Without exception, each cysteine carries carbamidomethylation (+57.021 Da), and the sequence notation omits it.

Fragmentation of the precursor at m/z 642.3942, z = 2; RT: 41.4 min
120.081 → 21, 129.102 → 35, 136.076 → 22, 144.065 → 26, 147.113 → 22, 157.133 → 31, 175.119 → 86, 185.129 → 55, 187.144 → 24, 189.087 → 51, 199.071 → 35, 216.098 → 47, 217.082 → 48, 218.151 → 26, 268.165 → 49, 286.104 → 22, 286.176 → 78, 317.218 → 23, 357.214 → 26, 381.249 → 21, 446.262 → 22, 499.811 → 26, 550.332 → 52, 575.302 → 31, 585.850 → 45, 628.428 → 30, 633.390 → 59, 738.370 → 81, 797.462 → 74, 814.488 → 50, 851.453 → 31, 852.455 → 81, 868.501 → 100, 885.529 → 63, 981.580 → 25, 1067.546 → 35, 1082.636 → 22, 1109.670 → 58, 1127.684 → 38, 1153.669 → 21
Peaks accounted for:
* 175.119 = y(1) +R
* 628.428 = y(5)
* 814.488 = y(7) +GE
* 885.529 = y(8) +A
* 499.811 = y(9)++ +I
* 550.332 = y(10)++ +T
* 585.850 = y(11)++ +A
* 185.129 = b(2) +IA
* 286.176 = b(3) +T
* 1109.670 = b(11)
* 797.462 = y(7)-NH3
* 868.501 = y(8)-NH3
* 981.580 = y(9)-NH3
* 1082.636 = y(10)-NH3
* 1153.669 = y(11)-NH3
* 268.165 = b(3)-H2O
* 381.249 = b(4)-H2O
* 157.133 = a(2)
* 633.390 = precursor-H2O++
* 357.214 = internal-ATIA
Candidates, best first: {"IATIAGEIALRR": 0.99}
Mods: none
Chemical formula: C56H102N18O16
Theoretical neutral mass: 1282.7721 Da
Precursor mass error: +1.3 ppm
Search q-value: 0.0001
Organism: Sordaria macrospora
Order taken from the database: G6-E7, I8-R11
Apparently also in the isolation window: DTSQIYEEVAK, 2+, precursor 641.81. Ions: y(1) 147.113, b(2) 217.082, y(2) 218.151, y(3) 317.218, y(4) 446.262, y(5) 575.302, y(6) 738.370, y(7) 851.453

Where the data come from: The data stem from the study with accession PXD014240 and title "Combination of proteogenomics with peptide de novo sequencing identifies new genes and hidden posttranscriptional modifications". Sample: Sordaria macrospora. Recorded for this sample: strain: R19027 (wild type); genotype: wild type; genome: PRJNA391581; material: mycelium; time: 7 days; medium: BMM liquid medium; method: trypsin digestion, pH 8. Protease for the digest: trypsin.